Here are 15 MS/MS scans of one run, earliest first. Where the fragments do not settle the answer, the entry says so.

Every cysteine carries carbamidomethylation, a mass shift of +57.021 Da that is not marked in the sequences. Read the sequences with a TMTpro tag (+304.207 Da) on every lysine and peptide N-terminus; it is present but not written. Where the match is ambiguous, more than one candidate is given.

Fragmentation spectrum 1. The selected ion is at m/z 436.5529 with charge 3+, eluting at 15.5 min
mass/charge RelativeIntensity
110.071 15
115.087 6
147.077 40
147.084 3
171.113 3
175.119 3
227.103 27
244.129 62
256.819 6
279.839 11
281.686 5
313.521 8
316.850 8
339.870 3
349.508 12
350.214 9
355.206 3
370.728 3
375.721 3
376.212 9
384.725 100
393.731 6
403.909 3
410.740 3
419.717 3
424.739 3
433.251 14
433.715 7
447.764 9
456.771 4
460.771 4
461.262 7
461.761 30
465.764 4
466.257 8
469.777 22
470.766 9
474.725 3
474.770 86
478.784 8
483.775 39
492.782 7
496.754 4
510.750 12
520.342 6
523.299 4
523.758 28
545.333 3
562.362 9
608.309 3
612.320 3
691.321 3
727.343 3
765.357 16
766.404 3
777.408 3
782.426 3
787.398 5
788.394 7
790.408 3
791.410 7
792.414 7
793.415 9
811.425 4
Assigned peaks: 147.077 (y_1 +Q); 244.129 (y_2 +P); 562.362 (b_2 +TR); 281.686 (b_2++); 350.214 (b_3++ +H); 433.715 (b_4++ +S[+79.9663]); 227.103 (y_2-NH3); 545.333 (b_2-NH3); 384.725 (b_4-H3PO4++); 433.251 (b_5-H3PO4++); 483.775 (b_6-H3PO4++); 523.758 (b_6-H2O++); 110.071 (immonium H)
Hits:
* TRHS[+79.9663]PTPQ | very high
Formula: C46[13C]7H88N15[15N]2O19P

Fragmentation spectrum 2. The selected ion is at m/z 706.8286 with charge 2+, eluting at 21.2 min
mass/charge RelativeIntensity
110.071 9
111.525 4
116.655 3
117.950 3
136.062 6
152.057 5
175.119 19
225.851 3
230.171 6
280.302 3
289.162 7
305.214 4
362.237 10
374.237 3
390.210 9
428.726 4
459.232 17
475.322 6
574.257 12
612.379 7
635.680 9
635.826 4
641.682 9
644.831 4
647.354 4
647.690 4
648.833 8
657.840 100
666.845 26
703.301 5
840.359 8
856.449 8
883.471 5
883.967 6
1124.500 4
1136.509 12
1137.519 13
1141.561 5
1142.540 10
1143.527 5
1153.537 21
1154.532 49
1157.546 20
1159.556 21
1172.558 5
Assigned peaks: 175.119 (y_1 +R); 289.162 (y_2 +N); 390.210 (y_3 +T); 362.237 (b_1 +G); 475.322 (b_2 +I); 612.379 (b_3 +H); 856.449 (b_5 +ED); 428.726 (b_5++); 1124.500 (b_7 +S[+79.9663]T); 459.232 (y_4-H3PO4); 574.257 (y_5-H3PO4); 703.301 (y_6-H3PO4); 840.359 (y_7-H3PO4); 657.840 (p-H3PO4++); 110.071 (immonium H); 305.214 (whole tag)
Hits:
* GIHEDS[+79.9663]TNR | high
Formula: C48[13C]7H91N16[15N]2O23P

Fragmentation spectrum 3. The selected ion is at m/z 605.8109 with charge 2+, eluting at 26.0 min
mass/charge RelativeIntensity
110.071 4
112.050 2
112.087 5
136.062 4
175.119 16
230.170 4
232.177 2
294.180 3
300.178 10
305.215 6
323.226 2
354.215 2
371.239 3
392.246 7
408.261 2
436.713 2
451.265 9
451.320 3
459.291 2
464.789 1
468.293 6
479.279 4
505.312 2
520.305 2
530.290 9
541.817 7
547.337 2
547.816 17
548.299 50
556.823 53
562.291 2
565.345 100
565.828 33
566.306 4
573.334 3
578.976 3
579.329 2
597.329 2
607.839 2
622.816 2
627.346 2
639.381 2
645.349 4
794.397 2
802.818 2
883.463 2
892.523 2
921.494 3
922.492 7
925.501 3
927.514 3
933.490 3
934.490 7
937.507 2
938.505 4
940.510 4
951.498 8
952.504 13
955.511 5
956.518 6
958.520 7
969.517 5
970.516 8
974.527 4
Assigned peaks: 175.119 (y_1 +R); 371.239 (y_3 +PV); 468.293 (y_4 +P); 565.345 (y_5 +P); 392.246 (b_1 +S); 479.279 (b_2 +S); 354.215 (y_3-NH3); 451.265 (y_4-NH3); 548.299 (b_3-H3PO4); 645.349 (b_4-H3PO4); 556.823 (p-H3PO4++); 294.180 (int(PPV)); 112.087 (immonium R-NH3); 305.215 (whole tag)
Hits:
* SSS[+79.9663]PPPVR | very high
Formula: C43[13C]7H85N12[15N]2O18P

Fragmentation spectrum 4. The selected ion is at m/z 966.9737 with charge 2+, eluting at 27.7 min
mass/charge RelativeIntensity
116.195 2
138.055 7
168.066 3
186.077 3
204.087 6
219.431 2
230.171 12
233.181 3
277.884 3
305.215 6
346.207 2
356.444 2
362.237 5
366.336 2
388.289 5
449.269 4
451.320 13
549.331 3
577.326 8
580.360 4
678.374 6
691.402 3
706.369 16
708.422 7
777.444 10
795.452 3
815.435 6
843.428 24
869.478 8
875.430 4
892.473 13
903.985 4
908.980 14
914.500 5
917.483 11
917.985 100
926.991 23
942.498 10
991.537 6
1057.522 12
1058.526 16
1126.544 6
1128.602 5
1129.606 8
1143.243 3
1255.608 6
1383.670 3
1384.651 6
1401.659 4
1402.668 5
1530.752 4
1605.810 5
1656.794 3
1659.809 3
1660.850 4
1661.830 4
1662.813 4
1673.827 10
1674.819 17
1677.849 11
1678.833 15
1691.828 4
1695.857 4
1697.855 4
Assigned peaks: 451.320 (y_1 +K); 580.360 (y_2 +E); 708.422 (y_3 +Q); 362.237 (b_1 +G); 449.269 (b_2 +S); 577.326 (b_3 +Q); 706.369 (b_4 +E); 843.428 (b_5 +H); 942.498 (b_6 +V); 1057.522 (b_7 +D); 777.444 (y_4-H3PO4); 892.473 (y_5-H3PO4); 991.537 (y_6-H3PO4); 1128.602 (y_7-H3PO4); 1126.544 (b_8-H3PO4); 549.331 (a_3); 678.374 (a_4); 815.435 (a_5); 914.500 (a_6); 917.483 (p-H3PO4++); 305.215 (whole tag); 917.985 (p-H3PO4++ isotope); 1058.526 (b_7 isotope); 1129.606 (y_7-H3PO4 isotope)
Hits:
* GSQEHVDS[+79.9663]QEK at M+1 | very high
Formula: C65[13C]14H129N18[15N]4O31P

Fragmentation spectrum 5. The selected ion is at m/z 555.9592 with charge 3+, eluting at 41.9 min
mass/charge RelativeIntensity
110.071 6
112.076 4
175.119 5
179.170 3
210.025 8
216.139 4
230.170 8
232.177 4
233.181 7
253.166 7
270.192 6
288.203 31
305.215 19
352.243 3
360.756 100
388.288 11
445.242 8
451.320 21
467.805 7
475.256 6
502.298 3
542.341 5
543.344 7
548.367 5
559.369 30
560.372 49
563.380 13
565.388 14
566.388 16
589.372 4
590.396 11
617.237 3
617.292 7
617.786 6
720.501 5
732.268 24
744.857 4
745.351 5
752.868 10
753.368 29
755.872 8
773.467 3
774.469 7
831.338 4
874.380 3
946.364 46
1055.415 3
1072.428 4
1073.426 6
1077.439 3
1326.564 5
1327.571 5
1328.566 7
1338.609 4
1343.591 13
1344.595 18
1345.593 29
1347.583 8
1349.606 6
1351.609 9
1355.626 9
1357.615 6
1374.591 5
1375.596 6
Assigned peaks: no ion series assigned
Hits: unknown

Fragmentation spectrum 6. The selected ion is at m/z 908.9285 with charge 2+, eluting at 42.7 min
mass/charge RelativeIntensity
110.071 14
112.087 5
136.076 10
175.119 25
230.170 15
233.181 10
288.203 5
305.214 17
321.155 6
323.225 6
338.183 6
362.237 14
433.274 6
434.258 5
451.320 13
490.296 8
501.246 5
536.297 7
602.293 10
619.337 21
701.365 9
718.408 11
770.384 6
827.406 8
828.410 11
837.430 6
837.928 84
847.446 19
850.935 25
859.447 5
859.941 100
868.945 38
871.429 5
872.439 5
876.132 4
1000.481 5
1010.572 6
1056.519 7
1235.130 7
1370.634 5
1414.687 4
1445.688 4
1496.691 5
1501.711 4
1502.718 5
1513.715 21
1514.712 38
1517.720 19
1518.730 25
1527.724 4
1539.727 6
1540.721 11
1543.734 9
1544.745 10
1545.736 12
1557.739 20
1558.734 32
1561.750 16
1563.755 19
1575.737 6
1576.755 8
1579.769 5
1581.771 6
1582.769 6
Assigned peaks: 175.119 (y_1 +R); 338.183 (y_2 +Y); 501.246 (y_3 +Y); 602.293 (y_4 +T); 701.365 (y_5 +V); 362.237 (b_1 +G); 490.296 (b_2 +Q); 619.337 (b_3 +E); 718.408 (b_4 +V); 847.446 (b_5 +E); 321.155 (y_2-NH3); 770.384 (y_6-H3PO4); 871.429 (y_7-H3PO4); 1000.481 (y_8-H3PO4); 859.447 (p-H3PO4++); 112.087 (immonium R-NH3); 136.076 (immonium Y); 305.214 (whole tag); 859.941 (p-H3PO4++ isotope); 872.439 (y_7-H3PO4 isotope)
Hits:
* GQEVETS[+79.9663]VTYYR at M+1 | high
Formula: C70[13C]7H120N17[15N]2O29P

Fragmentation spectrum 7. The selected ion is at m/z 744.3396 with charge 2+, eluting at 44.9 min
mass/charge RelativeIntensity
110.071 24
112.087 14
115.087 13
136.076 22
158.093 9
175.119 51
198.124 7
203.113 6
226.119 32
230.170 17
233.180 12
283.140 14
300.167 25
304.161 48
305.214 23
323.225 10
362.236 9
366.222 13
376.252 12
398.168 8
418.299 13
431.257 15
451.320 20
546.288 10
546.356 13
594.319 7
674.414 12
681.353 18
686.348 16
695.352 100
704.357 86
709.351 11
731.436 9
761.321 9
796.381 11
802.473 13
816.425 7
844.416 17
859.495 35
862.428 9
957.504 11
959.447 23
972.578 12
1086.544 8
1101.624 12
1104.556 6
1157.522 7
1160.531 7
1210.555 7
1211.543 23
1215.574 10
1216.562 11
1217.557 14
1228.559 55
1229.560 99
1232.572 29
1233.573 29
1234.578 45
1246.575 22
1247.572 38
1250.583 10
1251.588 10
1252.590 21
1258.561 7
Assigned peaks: 175.119 (y_1 +R); 304.161 (y_2 +E); 546.288 (y_4 +LE); 709.351 (y_5 +Y); 796.381 (y_6 +S); 959.447 (y_7 +Y); 362.236 (b_1 +G); 158.093 (y_1-NH3); 431.257 (b_2-H3PO4); 594.319 (b_3-H3PO4); 681.353 (b_4-H3PO4); 761.321 (b_4-H2O); 844.416 (b_5-H3PO4); 957.504 (b_6-H3PO4); 1086.544 (b_7-H3PO4); 1215.574 (b_8-H3PO4); 695.352 (p-H3PO4++); 112.087 (immonium R-NH3); 136.076 (immonium Y); 305.214 (whole tag)
Hits:
* GS[+79.9663]YSYLEER | very high
Formula: C56[13C]7H96N13[15N]2O24P

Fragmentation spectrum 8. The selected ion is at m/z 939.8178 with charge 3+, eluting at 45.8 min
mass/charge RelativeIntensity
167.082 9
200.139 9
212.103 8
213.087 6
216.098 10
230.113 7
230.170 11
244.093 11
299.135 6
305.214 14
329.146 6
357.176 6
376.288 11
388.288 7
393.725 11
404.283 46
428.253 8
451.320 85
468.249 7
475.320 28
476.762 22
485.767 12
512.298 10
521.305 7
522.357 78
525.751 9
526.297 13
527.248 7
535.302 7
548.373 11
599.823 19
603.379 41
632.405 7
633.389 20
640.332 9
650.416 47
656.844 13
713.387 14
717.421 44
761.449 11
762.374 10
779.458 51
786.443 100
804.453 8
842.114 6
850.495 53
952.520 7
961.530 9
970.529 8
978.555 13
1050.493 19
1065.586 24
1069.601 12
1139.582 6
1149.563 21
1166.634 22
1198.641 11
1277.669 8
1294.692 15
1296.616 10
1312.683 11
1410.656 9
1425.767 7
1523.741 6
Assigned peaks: 451.320 (y_1 +K); 522.357 (y_2 +A); 650.416 (y_3 +Q); 779.458 (y_4 +E); 850.495 (y_5 +A); 978.555 (y_6 +Q); 1065.586 (y_7 +S); 1166.634 (y_8 +T); 1294.692 (y_9 +Q); 404.283 (b_1 +V); 475.320 (b_2 +A); 603.379 (b_3 +Q); 717.421 (b_4 +N); 1296.616 (b_9); 1410.656 (b_10 +N); 1523.741 (b_11 +I); 632.405 (y_3-H2O); 633.389 (y_3-NH3); 761.449 (y_4-H2O); 961.530 (y_6-NH3); 1277.669 (y_9-NH3); 786.443 (b_5-H3PO4); 970.529 (b_7-H3PO4); 1050.493 (b_7-H2O); 1069.601 (b_8-H3PO4); 1149.563 (b_8-H2O); 1198.641 (b_9-H3PO4); 1312.683 (b_10-H3PO4); 1425.767 (b_11-H3PO4); 376.288 (a_1); 212.103 (int(QT-H2O)); 216.098 (int(SQ)); 230.113 (int(QT)); 244.093 (int(EN)); 329.146 (int(QAE)); 357.176 (int(ENI)); 527.248 (int(PSVEN)); 640.332 (int(PSVENI)); 305.214 (whole tag)
Hits:
* VAQNS[+79.9663]PSVENIQTSQAEQAK | very high
Formula: C103[13C]14H196N29[15N]4O44P

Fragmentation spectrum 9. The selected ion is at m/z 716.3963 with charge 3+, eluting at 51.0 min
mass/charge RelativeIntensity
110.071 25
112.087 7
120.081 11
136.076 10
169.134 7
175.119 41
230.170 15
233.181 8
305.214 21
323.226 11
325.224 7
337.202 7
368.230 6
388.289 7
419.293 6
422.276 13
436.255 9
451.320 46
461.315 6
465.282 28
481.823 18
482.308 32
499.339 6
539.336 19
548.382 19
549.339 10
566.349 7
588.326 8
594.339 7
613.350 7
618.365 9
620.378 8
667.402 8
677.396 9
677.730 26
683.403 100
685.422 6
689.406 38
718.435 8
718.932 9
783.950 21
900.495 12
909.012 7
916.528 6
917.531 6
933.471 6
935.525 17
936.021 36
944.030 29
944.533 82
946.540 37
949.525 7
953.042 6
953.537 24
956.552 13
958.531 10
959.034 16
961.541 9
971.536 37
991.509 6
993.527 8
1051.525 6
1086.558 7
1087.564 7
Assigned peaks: 175.119 (y_1 +R); 482.308 (y_4 +PPL); 613.350 (y_5 +M); 900.495 (y_8 +SSL); 971.536 (y_9 +A); 1086.558 (y_10 +D); 461.315 (b_1 +R); 588.326 (b_4++ +KS[+79.9663]D); 368.230 (y_3-NH3); 465.282 (y_4-NH3); 481.823 (b_3-H3PO4++); 539.336 (b_4-H3PO4++); 618.365 (b_6-H3PO4++); 718.435 (b_8-H3PO4++); 783.950 (b_9-H3PO4++); 683.403 (p-H3PO4+++); 112.087 (immonium R-NH3); 305.214 (whole tag); 718.932 (b_8-H3PO4++ isotope); 1087.564 (y_10 isotope)
Hits:
* RKS[+79.9663]DASSLMPPLR at M+1 | very high
Formula: C77[13C]14H159N22[15N]4O28PS

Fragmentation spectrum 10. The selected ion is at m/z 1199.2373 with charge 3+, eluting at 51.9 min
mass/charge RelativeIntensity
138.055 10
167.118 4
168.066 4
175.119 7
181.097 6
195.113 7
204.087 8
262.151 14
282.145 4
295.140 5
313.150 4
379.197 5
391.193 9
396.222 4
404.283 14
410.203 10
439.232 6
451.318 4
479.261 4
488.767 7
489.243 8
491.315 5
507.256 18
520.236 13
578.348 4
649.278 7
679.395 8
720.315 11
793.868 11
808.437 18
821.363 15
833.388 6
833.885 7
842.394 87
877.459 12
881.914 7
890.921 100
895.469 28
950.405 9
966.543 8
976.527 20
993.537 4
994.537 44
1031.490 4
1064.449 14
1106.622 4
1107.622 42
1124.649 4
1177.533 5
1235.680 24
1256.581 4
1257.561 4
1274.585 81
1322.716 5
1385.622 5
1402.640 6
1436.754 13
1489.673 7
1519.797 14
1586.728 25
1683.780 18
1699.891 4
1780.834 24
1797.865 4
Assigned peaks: 175.119 (y_1 +R); 262.151 (y_2 +S); 391.193 (y_3 +E); 520.236 (y_4 +E); 649.278 (y_5 +E); 720.315 (y_6 +A); 821.363 (y_7 +T); 950.405 (y_8 +E); 1064.449 (y_9 +N); 1177.533 (y_10 +L); 1274.585 (y_11 +P); 1402.640 (y_12 +Q); 1489.673 (y_13 +S); 1586.728 (y_14 +P); 793.868 (y_14++); 1683.780 (y_15 +P); 842.394 (y_15++); 1780.834 (y_16 +P); 890.921 (y_16++); 404.283 (b_1 +V); 491.315 (b_2 +S); 578.348 (b_3 +S); 679.395 (b_4 +T); 808.437 (b_5 +E); 895.469 (b_6 +S); 994.537 (b_7 +V); 1107.622 (b_8 +I); 1235.680 (b_9 +Q); 1322.716 (b_10 +S); 1436.754 (b_11 +N); 1256.581 (y_11-H2O); 1257.561 (y_11-NH3); 1385.622 (y_12-NH3); 833.388 (y_15-H2O++); 833.885 (y_15-NH3++); 881.914 (y_16-H2O++); 1031.490 (y_19-H3PO4++); 877.459 (b_6-H2O); 976.527 (b_7-H2O); 1519.797 (b_12-H3PO4); 1797.865 (b_14-H2O); 966.543 (a_7); 167.118 (int(PP-CO)); 195.113 (int(PP)); 282.145 (int(PPS)); 295.140 (int(PSQ-H2O)); 313.150 (int(PSQ)); 379.197 (int(PPPS)); 410.203 (int(PPSQ)); 507.256 (int(PPPSQ))
Hits:
* VSSTESVIQSNT[+79.9663]PTPPPSQPLNETAEEESR | moderate
* VSSTESVIQSNTPT[+79.9663]PPPSQPLNETAEEESR | very low

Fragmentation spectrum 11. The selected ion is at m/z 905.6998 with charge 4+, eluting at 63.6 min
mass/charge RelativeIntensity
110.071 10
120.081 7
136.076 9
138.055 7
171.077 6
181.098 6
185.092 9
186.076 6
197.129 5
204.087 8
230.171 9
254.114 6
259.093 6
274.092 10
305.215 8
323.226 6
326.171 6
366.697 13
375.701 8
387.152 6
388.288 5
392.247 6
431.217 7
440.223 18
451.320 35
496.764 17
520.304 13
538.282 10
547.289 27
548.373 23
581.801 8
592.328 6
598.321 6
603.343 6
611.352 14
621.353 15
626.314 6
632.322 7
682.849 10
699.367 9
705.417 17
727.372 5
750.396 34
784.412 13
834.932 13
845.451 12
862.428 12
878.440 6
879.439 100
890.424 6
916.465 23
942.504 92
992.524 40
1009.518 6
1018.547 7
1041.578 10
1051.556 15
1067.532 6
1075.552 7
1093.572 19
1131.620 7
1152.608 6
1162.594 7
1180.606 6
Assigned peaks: 451.320 (y_1 +K); 845.451 (b_4); 992.524 (b_5 +F); 1093.572 (b_6 +T); 1180.606 (b_7 +S); 1075.552 (b_6-H2O); 1162.594 (b_7-H2O); 1152.608 (a_7); 120.081 (immonium F); 136.076 (immonium Y); 305.215 (whole tag)
Hits:
* MVFYFTSSSVN[+0.9840]S[+79.9663]SAYTIYMGKDK | very low
* MVFYFTSSSVNS[+79.9663]SAYTIYMGKDK at M+1 | very low
* MVFYFTSSSVNSS[+79.9663]AYTIYMGKDK at M+1 | very low
* MVFYFTSSSVNSSAYTIY[+79.9663]MGKDK at M+1 | very low

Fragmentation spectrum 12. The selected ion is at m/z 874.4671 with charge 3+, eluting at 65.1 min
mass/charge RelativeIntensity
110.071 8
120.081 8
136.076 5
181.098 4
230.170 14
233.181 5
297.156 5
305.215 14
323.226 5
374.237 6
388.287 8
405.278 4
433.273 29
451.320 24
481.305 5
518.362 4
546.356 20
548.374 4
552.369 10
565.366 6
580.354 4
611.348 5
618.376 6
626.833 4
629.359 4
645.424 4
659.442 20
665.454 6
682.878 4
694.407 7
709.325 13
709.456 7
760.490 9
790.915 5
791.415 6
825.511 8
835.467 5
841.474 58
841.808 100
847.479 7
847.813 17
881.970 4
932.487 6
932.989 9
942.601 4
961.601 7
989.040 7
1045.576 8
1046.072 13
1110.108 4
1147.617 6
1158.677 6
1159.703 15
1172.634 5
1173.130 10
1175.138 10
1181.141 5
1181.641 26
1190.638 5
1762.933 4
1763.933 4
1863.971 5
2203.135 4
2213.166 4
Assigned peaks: 451.320 (y_1 +K); 565.366 (y_2 +N); 694.407 (y_3 +E); 682.878 (y_9++); 790.915 (y_11++ +SE); 433.273 (b_1 +Q); 546.356 (b_2 +L); 659.442 (b_3 +L); 760.490 (b_4 +T); 1762.933 (y_13-H3PO4); 881.970 (y_13-H3PO4++); 1863.971 (y_14-H3PO4); 932.487 (y_14-H3PO4++); 989.040 (y_15-H3PO4++); 1045.576 (y_16-H3PO4++); 942.601 (b_6-H3PO4); 1158.677 (b_8-H3PO4); 405.278 (a_1); 518.362 (a_2); 841.474 (p-H3PO4+++); 305.215 (whole tag); 791.415 (y_11++ isotope); 841.808 (p-H3PO4+++ isotope); 932.989 (y_14-H3PO4++ isotope); 1046.072 (y_16-H3PO4++ isotope); 1763.933 (y_13-H3PO4 isotope)
Hits:
* QLLTLS[+79.9663]SELSQARDENK at M+1 | high
Formula: C96[13C]14H189N26[15N]4O40P

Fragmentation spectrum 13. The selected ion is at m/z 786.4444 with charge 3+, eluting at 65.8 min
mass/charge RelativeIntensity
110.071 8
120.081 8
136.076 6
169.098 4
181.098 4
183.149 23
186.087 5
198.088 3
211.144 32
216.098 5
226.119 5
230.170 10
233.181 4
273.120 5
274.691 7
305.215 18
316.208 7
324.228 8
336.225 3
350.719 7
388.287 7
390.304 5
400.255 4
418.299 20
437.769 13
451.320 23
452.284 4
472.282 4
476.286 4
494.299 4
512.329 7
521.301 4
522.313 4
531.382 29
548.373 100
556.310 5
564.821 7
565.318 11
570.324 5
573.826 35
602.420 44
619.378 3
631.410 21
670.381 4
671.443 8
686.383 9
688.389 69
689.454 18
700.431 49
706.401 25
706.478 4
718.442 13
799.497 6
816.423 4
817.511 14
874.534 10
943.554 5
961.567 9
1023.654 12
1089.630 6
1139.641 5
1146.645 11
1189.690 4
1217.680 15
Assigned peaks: 451.320 (y_1 +K); 548.373 (y_2 +P); 274.691 (y_2++); 816.423 (y_4 +ST[+79.9663]); 1139.641 (y_7 +PLL); 570.324 (y_7++); 418.299 (b_1 +L); 531.382 (b_2 +L); 602.420 (b_3 +A); 689.454 (b_4 +S); 817.511 (b_5 +Q); 874.534 (b_6 +G); 961.567 (b_7 +S); 1089.630 (b_8 +Q); 1146.645 (b_9 +G); 1217.680 (b_10 +A); 631.410 (y_3-H3PO4); 316.208 (y_3-H3PO4++); 718.442 (y_4-H3PO4); 671.443 (b_4-H2O); 799.497 (b_5-H2O); 943.554 (b_7-H2O); 390.304 (a_1); 1189.690 (a_10); 169.098 (int(AP)); 183.149 (int(PL-CO)); 186.087 (int(QG)); 198.088 (int(SQ-H2O)); 211.144 (int(PL)); 216.098 (int(SQ)); 226.119 (int(GAP)); 273.120 (int(SQG)); 324.228 (int(PLL)); 305.215 (whole tag)
Hits:
* LLASQGSQGAPLLST[+79.9663]PK at M+1 | very high
Formula: C89[13C]14H177N22[15N]4O33P

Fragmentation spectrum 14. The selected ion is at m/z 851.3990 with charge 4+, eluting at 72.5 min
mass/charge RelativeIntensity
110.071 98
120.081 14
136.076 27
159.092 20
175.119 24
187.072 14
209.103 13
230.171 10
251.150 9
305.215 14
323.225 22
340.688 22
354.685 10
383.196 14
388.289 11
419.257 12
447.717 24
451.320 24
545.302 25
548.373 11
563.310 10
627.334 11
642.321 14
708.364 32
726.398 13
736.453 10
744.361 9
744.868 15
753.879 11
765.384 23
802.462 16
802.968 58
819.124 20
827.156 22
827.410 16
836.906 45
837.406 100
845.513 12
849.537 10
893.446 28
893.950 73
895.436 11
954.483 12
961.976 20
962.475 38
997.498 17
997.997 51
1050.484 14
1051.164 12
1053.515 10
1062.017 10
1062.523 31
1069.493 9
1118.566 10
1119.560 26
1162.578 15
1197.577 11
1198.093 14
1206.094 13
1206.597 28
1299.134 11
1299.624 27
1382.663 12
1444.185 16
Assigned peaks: 175.119 (y_1 +R); 836.906 (y_13++); 893.446 (y_14++ +I); 961.976 (y_15++ +H); 997.498 (y_16++ +A); 1062.017 (y_17++ +E); 1118.566 (y_18++ +L); 419.257 (b_1 +N); 627.334 (y_5-NH3); 726.398 (y_6-NH3); 545.302 (b_3-H3PO4); 708.364 (b_4-H3PO4); 765.384 (b_5-H3PO4); 110.071 (immonium H); 136.076 (immonium Y); 159.092 (immonium W); 305.215 (whole tag); 837.406 (y_13++ isotope); 893.950 (y_14++ isotope); 962.475 (y_15++ isotope); 997.997 (y_16++ isotope); 1062.523 (y_17++ isotope)
Hits:
* NGS[+79.9663]YGESSLEAHIWQEEEEVVQANRR at M+1 | high
Formula: C135[13C]7H219N40[15N]2O53P

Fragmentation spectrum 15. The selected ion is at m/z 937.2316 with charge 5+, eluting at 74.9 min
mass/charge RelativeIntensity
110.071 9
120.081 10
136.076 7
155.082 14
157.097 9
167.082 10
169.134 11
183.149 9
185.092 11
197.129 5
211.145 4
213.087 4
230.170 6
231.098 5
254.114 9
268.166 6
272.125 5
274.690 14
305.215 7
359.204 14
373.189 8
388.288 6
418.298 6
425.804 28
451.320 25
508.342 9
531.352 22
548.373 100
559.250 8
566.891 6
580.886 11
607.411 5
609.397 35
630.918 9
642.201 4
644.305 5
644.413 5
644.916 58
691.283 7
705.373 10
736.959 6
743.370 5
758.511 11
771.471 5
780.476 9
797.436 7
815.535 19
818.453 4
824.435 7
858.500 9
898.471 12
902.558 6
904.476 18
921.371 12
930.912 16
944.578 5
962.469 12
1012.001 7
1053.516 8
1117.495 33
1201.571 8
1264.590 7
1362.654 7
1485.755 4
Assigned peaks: 359.204 (y_3 +PSR); 691.283 (y_6 +GCD); 921.371 (y_8 +TE); 1117.495 (y_10 +PV); 559.250 (y_10++); 797.436 (b_4); 1485.755 (b_10); 962.469 (b_14++); 1012.001 (b_15++ +V); 1201.571 (b_18++ +TYD); 1053.516 (b_16-H2O++); 1264.590 (b_20-H3PO4++); 1362.654 (b_22-H3PO4++); 254.114 (int(PSS-H2O)); 272.125 (int(PSS)); 373.189 (int(PFQ)); 644.305 (int(PSSPFQ)); 110.071 (immonium H); 120.081 (immonium F); 136.076 (immonium Y); 305.215 (whole tag)
Hits:
* VEYTPYEEGLHSVDVTYDGS[+79.9663]PVPSSPFQVPVTEGCDPSR at M+1 | low
* VEYTPYEEGLHSVDVTYDGSPVPSS[+79.9663]PFQVPVTEGCDPSR at M+1 | very low
* VEYTPYEEGLHSVDVTYDGS[+79.9663]PVPSSPFQ[+0.9840]VPVTEGCDPSR | very low
* VEYTPYEEGLHSVDVT[+79.9663]YDGSPVPSSPFQVPVTEGCDPSR at M+1 | very low

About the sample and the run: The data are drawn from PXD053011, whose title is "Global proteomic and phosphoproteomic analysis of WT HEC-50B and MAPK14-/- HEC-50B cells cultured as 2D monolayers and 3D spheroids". Sample origin: Homo sapiens. The study asks how 3D spheroid culture, which mimics malignant peritoneal effusion, changes the proteome and phosphoproteome of high grade endometrial carcinoma cells, and whether the kinase MAPK14 (p38a) is needed for these changes. Wild type and MAPK14 knockout HEC-50B cells were grown as 2D monolayers or 3D spheroids for 12 days in biological triplicate, then TMTpro 16plex labelled and pooled. These runs are the phosphopeptide-enriched fractions of the pooled plex. CSK lysis, reduction/alkylation, LysC/trypsin digestion, TMTpro 16plex labelling, pooling, high pH reversed-phase fractionation, Fe-NTA phosphopeptide enrichment; nanoLC on Aurora C18, 100 min gradient, Orbitrap Exploris 480 turboTMTpro, HCD. Recorded for this sample: strain: HEC-50B; material: cells; time: 12 days culture; extract: phosphopeptides (Fe-NTA enrichment); mixed conditions: wild type and MAPK14 knockout, 2D monolayer and 3D spheroid; fraction: 4. The proteins were cleaved with trypsin. Spectra were recorded on Orbitrap Exploris 480 using HCD fragmentation.